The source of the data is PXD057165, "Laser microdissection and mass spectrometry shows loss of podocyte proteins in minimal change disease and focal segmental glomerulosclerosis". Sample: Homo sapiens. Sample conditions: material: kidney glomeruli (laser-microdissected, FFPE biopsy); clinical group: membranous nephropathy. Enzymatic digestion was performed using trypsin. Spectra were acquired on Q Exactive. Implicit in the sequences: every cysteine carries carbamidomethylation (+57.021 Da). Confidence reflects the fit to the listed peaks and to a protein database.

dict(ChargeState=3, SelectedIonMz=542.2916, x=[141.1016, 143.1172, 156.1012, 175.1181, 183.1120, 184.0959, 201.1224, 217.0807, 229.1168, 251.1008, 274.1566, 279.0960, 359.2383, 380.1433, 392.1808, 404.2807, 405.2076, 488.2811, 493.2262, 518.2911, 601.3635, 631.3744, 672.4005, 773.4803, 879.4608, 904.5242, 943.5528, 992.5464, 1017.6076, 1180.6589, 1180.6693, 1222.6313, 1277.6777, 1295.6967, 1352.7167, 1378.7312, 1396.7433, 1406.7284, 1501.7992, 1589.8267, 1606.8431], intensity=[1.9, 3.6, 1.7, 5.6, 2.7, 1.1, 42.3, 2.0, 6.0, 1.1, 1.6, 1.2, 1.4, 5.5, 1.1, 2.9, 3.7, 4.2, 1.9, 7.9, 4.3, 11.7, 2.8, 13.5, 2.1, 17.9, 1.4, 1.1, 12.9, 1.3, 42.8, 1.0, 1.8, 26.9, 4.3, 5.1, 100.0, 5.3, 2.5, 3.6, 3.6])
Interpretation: DLTDYLMK[+14.0157]ILTER [strong]
Chemical formula: C72H121N17O23S | Error: -0.8 ppm | Matched intensity: 86% | Bond coverage: 10 of 12 | Precursor neutral mass: 1623.853 Da | Order not shown by the fragments: D1-L2, T11-E12
Ion assignments: y1 at 175.1181; y3 at 405.2076; y4 at 518.2911; y5 at 631.3744; y6 at 773.4803; y7 at 904.5242; y8 at 1017.6076; y9 at 1180.6693; y10 at 1295.6967; y11 at 1396.7433; b2 at 229.1168; y10-18 at 1277.6777; y11-18 at 1378.7312; a2 at 201.1224; internal TD at 217.0807; internal DY-28 at 251.1008; internal MK[+14.0157] at 274.1566; internal DY at 279.0960; internal TDY at 380.1433; internal DYL at 392.1808; internal LTDY at 493.2262